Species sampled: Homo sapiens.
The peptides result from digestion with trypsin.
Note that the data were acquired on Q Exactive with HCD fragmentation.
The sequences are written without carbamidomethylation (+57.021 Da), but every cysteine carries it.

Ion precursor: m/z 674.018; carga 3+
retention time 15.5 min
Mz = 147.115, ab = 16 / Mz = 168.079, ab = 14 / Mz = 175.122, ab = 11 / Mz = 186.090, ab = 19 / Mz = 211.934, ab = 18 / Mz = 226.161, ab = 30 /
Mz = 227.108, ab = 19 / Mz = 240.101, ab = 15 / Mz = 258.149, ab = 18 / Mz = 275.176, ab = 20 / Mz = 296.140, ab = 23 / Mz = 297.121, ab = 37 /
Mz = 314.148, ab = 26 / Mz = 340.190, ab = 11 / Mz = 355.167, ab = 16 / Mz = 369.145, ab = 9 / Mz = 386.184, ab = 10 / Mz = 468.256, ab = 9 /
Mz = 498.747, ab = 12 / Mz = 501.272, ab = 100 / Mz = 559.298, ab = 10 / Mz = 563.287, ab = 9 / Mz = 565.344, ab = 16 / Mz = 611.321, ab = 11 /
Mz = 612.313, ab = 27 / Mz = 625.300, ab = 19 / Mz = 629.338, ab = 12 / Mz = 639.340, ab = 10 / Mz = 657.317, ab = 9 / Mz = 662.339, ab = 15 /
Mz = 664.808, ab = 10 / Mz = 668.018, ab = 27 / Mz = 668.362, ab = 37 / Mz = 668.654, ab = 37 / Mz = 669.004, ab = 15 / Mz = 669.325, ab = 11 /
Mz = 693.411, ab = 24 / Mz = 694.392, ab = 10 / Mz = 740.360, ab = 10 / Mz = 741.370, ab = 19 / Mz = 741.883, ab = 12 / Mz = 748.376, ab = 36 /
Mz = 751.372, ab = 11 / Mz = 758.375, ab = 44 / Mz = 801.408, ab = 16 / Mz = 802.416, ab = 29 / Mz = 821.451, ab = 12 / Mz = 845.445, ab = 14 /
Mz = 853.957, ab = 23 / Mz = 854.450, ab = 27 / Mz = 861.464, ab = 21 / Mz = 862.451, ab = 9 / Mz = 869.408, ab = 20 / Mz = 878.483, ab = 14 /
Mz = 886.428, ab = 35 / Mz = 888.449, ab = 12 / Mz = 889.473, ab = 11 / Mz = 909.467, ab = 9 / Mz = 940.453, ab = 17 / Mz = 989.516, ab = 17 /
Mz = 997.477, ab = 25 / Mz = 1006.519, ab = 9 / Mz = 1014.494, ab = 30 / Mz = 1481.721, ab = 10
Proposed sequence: QGQPKPELQQQEQPEQK
Certainty: firm, 99%
Runners-up: none in contention
Molecular formula: C85H138N26O31
Calculated monoisotopic mass: 2019.0021 Da
Explained intensity: 62%
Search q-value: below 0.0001
Source protein: Zinc finger homeobox protein 3 (ZFHX3, Q15911)
Protein positions: 2447-2463
Organism: Homo sapiens
Neutral mass: 2019.032 Da
Stretches of unproven order: Q1-G2, P4-K5, P6-L8, P14-E15
Assignments: y1+ 147.12; b2-H2O+ 168.08; b2+ 186.09; y2-NH3+ 258.15; y2+ 275.18; b3-H2O+ 296.14; b3-NH3+ 297.12; b3+ 314.15; internal PEL 340.19; internal EQP 355.17; y8-H2O++ 498.75; y4+ 501.27; b10-NH3++ 559.30; internal PKPEL 565.34; y5-H2O+ 611.32; y5-NH3+ 612.31; y5+ 629.34; precursor-H2O+++ 668.02; y6-H2O+ 740.36; y12++ 741.37; b7-NH3+ 748.38; b13-H2O++ 751.37; y6+ 758.38; y14-NH3++ 845.45; y14++ 853.96; b8-NH3+ 861.46; y7-NH3+ 869.41; b8+ 878.48; y7+ 886.43; y15-NH3++ 909.47; b9-NH3+ 989.52; y8-NH3+ 997.48; b9+ 1006.52; y8+ 1014.49; y12+ 1481.72